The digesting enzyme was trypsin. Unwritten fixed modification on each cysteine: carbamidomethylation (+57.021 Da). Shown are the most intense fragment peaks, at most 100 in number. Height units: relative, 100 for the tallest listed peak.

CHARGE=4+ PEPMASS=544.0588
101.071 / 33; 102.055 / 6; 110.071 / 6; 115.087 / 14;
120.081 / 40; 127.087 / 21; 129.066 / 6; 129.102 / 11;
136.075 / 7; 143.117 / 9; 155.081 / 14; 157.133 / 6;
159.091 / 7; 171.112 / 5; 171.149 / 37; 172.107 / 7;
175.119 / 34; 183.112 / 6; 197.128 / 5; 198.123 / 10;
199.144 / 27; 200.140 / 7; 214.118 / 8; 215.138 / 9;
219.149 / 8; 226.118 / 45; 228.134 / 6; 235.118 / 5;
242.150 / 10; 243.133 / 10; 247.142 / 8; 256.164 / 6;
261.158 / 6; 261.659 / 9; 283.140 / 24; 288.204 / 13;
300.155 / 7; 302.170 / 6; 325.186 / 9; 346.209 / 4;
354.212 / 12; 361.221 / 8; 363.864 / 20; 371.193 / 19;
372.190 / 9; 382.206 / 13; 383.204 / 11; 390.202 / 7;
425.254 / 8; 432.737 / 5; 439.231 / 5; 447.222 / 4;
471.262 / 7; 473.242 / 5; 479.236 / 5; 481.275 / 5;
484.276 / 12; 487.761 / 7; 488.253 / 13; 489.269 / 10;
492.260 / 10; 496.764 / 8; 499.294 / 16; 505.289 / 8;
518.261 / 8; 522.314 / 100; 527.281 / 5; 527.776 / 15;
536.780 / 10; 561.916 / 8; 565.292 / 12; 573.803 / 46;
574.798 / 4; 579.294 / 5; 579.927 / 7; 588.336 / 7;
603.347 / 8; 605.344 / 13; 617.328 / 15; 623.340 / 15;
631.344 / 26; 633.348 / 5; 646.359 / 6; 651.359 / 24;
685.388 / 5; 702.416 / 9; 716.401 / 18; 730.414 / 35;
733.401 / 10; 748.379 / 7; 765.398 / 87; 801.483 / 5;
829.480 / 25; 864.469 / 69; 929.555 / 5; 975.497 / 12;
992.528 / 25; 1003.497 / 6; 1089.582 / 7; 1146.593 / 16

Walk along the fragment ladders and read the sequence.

The precursor ion (m/z 544.0588, charge 4+) has a neutral mass of 2172.206 Da.

y ladder, starting at 19.018 for water plus a proton, read from the C-terminus:
y1 175.119: +156.101 = R
y2 288.204: +113.085 = L/I
y4 522.314: +234.110 = a gap that could be A + Y, or F + S, or H + P
y5 651.359: +129.045 = E
y6 765.398: +114.039 = N
y7 864.469: +99.071 = V
y8 992.528: +128.059 = Q
y9 1089.582: +97.054 = P
y10 1146.593: +57.011 = G
Step from the last y ion to MH+: 1026.62 = an unresolved gap

b series, reading in from the N-terminus, initial value a proton (1.007):
b? 129.066: +128.059 = a gap that could be Q, or A + G
b? 242.150: +113.084 = L/I
b? 371.193: +129.043 = E
b? 484.276: +113.083 = L/I
b? 631.344: +147.068 = F
b? 730.414: +99.070 = V
b? 829.480: +99.066 = V

From b 829.480, y 1146.593 and the neutral mass: 198.15 = perhaps V + V

What the steps support is [128.059]LELFVV[198.15]GPQVNE[234.110]LR; they leave the rest open. Leu and Ile weigh the same, so both are written L.

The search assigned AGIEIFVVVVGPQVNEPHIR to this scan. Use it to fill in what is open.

- AG: calculated 128.059, observed 128.059
- VV: calculated 198.137, observed 198.15
- PH: calculated 234.112, observed 234.110
The whole peptide comes to 2172.206 Da, against 2172.206 measured.

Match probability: 0.99
Fragment annotation:
175.119	y1
288.204	y2
522.314	y4
261.659	y4^2
651.359	y5
765.398	y6
383.204	y6^2
864.469	y7
432.737	y7^2
992.528	y8
496.764	y8^2
1089.582	y9
363.864	y9^3
1146.593	y10
573.803	y10^2
623.340	y11^2
129.066	b2
242.150	b3
371.193	b4
484.276	b5
631.344	b6
730.414	b7
829.480	b8
505.289	y4-17
633.348	y5-18
748.379	y6-17
975.497	y8-17
487.761	y8-18^2
488.253	y8-17^2
536.780	y9-17^2
565.292	y10-17^2
101.071	a2
603.347	a6
702.416	a7
801.483	a8
127.087	internal GP-28
143.117	internal GI-28
155.081	internal GP
171.112	internal GI
171.149	internal VV-28
198.123	internal PQ-28
199.144	internal VV
200.140	internal QV-28
214.118	internal VN
215.138	internal IE-28
219.149	internal FV-28
226.118	internal PQ
228.134	internal QV
235.118	internal PH
243.133	internal IE
247.142	internal FV
256.164	internal VVG
261.158	internal IF
283.140	internal GPQ
300.155	internal GIE
325.186	internal PQV
372.190	internal EIF-18
382.206	internal VGPQ
390.202	internal EIF
439.231	internal PQVN
489.269	internal EIFV
102.055	imm. E
110.071	imm. H
120.081	imm. F